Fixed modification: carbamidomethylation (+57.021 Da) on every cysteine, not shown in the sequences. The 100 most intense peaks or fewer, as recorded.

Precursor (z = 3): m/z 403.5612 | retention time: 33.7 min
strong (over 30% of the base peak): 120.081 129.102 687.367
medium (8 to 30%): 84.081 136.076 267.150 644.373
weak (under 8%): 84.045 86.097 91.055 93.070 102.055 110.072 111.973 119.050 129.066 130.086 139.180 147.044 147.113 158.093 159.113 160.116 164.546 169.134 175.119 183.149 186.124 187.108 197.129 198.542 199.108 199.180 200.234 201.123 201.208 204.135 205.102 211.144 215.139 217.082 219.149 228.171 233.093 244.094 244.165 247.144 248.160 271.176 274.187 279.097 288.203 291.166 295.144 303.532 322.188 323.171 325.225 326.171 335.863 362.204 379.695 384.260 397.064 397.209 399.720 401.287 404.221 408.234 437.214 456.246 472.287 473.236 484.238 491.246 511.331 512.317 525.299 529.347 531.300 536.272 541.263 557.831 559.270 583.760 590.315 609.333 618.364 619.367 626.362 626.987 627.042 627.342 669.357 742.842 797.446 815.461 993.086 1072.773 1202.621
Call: FFVKPVEASGK
Confidence: 0.99
Theoretical neutral mass: 1207.6601 Da; Precursor mass error: +1.4 ppm; Backbone bonds with an ion: 10 of 10; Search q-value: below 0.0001; Protein: Putative merlin/moesin/ezrin/radixin (G4VND1); Protein positions: 254-264; Organism: Schistosoma mansoni; Neutral mass: 1207.662 Da
Assignments: 84.045 is E-H2O immonium; 84.081 is K-NH3 immonium; 102.055 is E immonium; 120.081 is F immonium; 129.102 is y1-H2O; 130.086 is y1-NH3; 147.113 is y1; 169.134 is PV-CO internal; 186.124 is y2-H2O; 187.108 is y2-NH3; 197.129 is PV internal; 204.135 is y2; 219.149 is FV-CO internal; 228.171 is VK internal; 247.144 is FV internal; 267.150 is a2; 291.166 is y3; 295.144 is b2; 325.225 is VKP internal; 326.171 is PVE internal; 362.204 is y4; 397.209 is PVEA internal; 399.720 is y8-NH3(2+); 408.234 is y8(2+); 473.236 is y5-H2O; 484.238 is PVEAS internal; 491.246 is y5; 531.300 is y10(2+); 541.263 is PVEASG internal; 590.315 is y6; 669.357 is y7-H2O; 687.367 is y7; 797.446 is y8-H2O; 815.461 is y8

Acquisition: Taxonomy: Schistosoma mansoni. Sample conditions: material: esophageal fragment; time: adult, 45 days after mouse infection. Digestion: trypsin.